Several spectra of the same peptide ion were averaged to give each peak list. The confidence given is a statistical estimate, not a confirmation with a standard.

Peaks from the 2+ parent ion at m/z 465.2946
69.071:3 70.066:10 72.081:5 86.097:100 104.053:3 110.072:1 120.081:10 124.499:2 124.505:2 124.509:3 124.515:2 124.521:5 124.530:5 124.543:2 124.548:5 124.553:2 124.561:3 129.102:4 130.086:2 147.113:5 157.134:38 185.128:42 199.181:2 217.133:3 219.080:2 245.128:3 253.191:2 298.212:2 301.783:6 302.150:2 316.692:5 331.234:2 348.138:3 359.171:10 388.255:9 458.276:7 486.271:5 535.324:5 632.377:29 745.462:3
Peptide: ALIPFGGI(+14.02)K - 99%
Molecular formula: C46H76N10O10
Calculated monoisotopic mass: 928.5746 Da
Intensity explained: 82%
Backbone bonds with an ion: 6 of 8
Taxon: Escherichia coli
Ions assigned: 70.066 -> immonium P; 86.097 -> immonium L/I; 120.081 -> immonium F; 129.102 -> y1-H2O+; 130.086 -> y1-NH3+; 147.113 -> y1+; 157.134 -> a2+; 185.128 -> b2+; 217.133 -> internal PF-CO; 245.128 -> internal PF; 298.212 -> b3+; 302.150 -> internal PFG; 316.692 -> y6++; 331.234 -> y3+; 359.171 -> internal PFGG; 388.255 -> y4+; 486.271 -> internal PFGGI(+14.02); 535.324 -> y5+; 632.377 -> y6+; 745.462 -> y7+

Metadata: The sample analysed here came from Escherichia coli. Fragmentation | HCD.